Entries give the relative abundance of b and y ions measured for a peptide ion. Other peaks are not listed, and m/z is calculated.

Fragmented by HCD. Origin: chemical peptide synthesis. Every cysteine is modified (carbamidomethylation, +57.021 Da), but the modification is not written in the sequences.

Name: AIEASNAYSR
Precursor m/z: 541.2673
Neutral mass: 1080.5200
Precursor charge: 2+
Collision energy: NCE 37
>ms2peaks
907.416 / 1 <b9>
897.406 / 100 <y8>
768.363 / 63 <y7>
697.326 / 43 <y6>
610.294 / 16 <y5>
496.251 / 17 <y4>
425.214 / 16 <y3>
385.208 / 1 <b4>
314.171 / 11 <b3>
305.651 / 1 <y5^2>
262.151 / 16 <y2>
185.128 / 42 <b2>
175.119 / 16 <y1>

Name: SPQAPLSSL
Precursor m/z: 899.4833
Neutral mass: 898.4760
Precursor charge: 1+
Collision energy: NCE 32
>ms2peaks
812.451 / 4 <y8>
768.389 / 3 <b8>
681.357 / 5 <b7>
594.325 / 11 <b6>
587.340 / 22 <y6>
516.303 / 100 <y5>
481.241 / 9 <b5>
419.250 / 3 <y4>
384.188 / 57 <b4>
313.151 / 21 <b3>
306.166 / 11 <y3>
219.134 / 3 <y2>
185.092 / 4 <b2>
132.102 / 1 <y1>

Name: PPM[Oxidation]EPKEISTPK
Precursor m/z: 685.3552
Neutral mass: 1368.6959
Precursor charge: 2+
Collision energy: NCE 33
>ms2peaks
1272.650 / 2 <y11>
1175.598 / 3 <y10>
1126.545 / 16 <b10>
1028.562 / 8 <y9>
1025.497 / 3 <b9>
938.465 / 5 <b8>
899.520 / 20 <y8>
825.381 / 4 <b7>
802.467 / 1 <y7>
696.339 / 2 <b6>
674.372 / 3 <y6>
636.829 / 56 <y11^2>
588.302 / 8 <y10^2>
563.776 / 3 <b10^2>
545.329 / 7 <y5>
513.252 / 2 <b9^2>
471.191 / 12 <b4>
469.736 / 2 <b8^2>
450.263 / 2 <y8^2>
432.245 / 5 <y4>
413.194 / 1 <b7^2>
345.213 / 10 <y3>
342.148 / 4 <b3>
244.166 / 100 <y2>
195.113 / 3 <b2>
147.113 / 11 <y1>

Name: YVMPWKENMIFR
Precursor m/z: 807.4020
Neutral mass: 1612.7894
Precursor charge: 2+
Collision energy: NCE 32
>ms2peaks
1450.733 / 1 <y11>
1351.665 / 19 <y10>
1220.625 / 100 <y9>
1123.572 / 25 <y8>
937.492 / 46 <y7>
809.397 / 36 <y6>
725.870 / 2 <y11^2>
680.355 / 16 <y5>
676.336 / 39 <y10^2>
610.816 / 84 <y9^2>
566.312 / 3 <y4>
562.289 / 16 <y8^2>
491.232 / 1 <b4>
469.250 / 7 <y7^2>
435.271 / 3 <y3>
394.180 / 3 <b3>
322.187 / 5 <y2>
263.139 / 68 <b2>
175.119 / 7 <y1>